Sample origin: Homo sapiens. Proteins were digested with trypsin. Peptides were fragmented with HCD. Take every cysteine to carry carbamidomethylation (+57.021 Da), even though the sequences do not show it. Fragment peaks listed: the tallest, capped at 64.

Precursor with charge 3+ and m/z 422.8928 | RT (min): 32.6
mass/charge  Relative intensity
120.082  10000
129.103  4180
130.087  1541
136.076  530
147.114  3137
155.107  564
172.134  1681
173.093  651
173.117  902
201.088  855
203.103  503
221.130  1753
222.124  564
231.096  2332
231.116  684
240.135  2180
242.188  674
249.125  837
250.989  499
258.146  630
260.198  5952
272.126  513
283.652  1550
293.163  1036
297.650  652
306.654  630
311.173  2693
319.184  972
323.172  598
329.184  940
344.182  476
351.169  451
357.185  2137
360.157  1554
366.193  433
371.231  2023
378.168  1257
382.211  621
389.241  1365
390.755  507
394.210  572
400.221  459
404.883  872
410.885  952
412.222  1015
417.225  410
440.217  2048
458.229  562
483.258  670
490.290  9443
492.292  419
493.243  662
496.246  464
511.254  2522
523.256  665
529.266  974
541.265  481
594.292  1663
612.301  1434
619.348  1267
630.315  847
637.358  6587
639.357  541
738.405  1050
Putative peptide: EKAQ(deam)ATFTEIK (99%)
PTMs: deamidation on Q4
Precursor mass error: +4.9 ppm
Backbone bonds with an ion: 9 of 10
Species: Homo sapiens
Order taken from the database: E1-K2
Interpreted peaks:
  147.114 y1
  260.198 y2
  389.241 y3
  490.290 y4
  637.358 y5
  319.184 y5++
  738.405 y6
  258.146 b2
  329.184 b3
  458.229 b4
  529.266 b5
  630.315 b6
  129.103 y1-H2O
  130.087 y1-NH3
  242.188 y2-H2O
  371.231 y3-H2O
  619.348 y5-H2O
  240.135 b2-H2O
  311.173 b3-H2O
  440.217 b4-H2O
  511.254 b5-H2O
  612.301 b6-H2O
  306.654 b6-H2O++
  173.093 AT internal
  201.088 AQ(deam) internal
  221.130 TF-CO internal
  231.116 TF-H2O internal
  249.125 TF internal
  272.126 AQ(deam)A internal
  344.182 TEI internal
  360.157 FTE-H2O internal
  378.168 FTE internal
  400.221 KAQ(deam)A internal
  120.082 imm F